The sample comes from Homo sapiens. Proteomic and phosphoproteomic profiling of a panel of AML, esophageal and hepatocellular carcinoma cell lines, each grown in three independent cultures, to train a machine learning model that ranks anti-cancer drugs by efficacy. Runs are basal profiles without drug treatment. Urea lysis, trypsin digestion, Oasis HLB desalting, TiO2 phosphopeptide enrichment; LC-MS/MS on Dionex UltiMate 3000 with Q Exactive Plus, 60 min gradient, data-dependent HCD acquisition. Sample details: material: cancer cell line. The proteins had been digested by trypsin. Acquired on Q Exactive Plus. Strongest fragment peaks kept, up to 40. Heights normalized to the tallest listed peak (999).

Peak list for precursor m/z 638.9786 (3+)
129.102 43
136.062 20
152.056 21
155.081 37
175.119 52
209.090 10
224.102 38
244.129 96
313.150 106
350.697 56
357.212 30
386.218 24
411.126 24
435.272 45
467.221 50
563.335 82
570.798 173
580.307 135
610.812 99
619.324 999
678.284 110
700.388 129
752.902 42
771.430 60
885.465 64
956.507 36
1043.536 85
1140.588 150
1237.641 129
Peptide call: KDS(ph)PGIPPSANAHQLFR
Reliability: 99%
PTMs: phosphorylation on S3
Share of listed intensity explained: 92%
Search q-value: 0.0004
Specificity: one end was not made by the enzyme
Order not fixed by the main ion series: K1-D2, P4-I6, H13-Q14, L15-F16
Identified fragments:
129.102 43 ?
136.062 20 ?
152.056 21 ?
155.081 37 int(PG)
175.119 52 y1
209.090 10 ?
224.102 38 ?
244.129 96 b2
313.150 106 b3-H3PO4
350.697 56 y5++
357.212 30 ?
386.218 24 y6++
411.126 24 b3
435.272 45 y3
467.221 50 b5-H3PO4
563.335 82 ?
570.798 173 y10++
580.307 135 b6-H3PO4
610.812 99 y11-NH3++
619.324 999 y11++
678.284 110 b6
700.388 129 y5
752.902 42 y14++
771.430 60 y6
885.465 64 y7
956.507 36 y8
1043.536 85 y9
1140.588 150 y10
1237.641 129 y11